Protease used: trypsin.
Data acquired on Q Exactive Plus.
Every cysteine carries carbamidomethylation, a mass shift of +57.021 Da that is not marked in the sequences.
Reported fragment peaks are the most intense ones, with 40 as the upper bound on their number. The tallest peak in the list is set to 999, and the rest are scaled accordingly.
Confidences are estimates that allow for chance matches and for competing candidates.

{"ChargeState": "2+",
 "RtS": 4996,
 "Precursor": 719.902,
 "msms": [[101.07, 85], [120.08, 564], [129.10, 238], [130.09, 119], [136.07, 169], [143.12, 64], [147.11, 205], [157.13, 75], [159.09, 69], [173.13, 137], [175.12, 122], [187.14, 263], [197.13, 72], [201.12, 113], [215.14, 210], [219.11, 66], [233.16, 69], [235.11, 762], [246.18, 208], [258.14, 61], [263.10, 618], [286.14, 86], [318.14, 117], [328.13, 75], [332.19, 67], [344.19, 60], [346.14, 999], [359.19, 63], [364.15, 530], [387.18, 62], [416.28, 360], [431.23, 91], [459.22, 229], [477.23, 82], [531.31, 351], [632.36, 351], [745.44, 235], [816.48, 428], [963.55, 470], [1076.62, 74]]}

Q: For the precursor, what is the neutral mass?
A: It is 1437.789 Da, since (m/z − 1.00728) × 2 gives that value.

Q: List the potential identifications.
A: DFTLFALTNGIVK [near certain]

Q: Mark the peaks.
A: immonium F at 120.08 | y1-H2O at 129.10 | y1-NH3 at 130.09 | y1 at 147.11 | internal TL-CO at 187.14 | internal TL-H2O at 197.13 | internal TL at 215.14 | internal FA at 219.11 | a2 at 235.11 | y2 at 246.18 | b2 at 263.10 | internal LFA at 332.19 | b3-H2O at 346.14 | b3 at 364.15 | y4 at 416.28 | b4-H2O at 459.22 | b4 at 477.23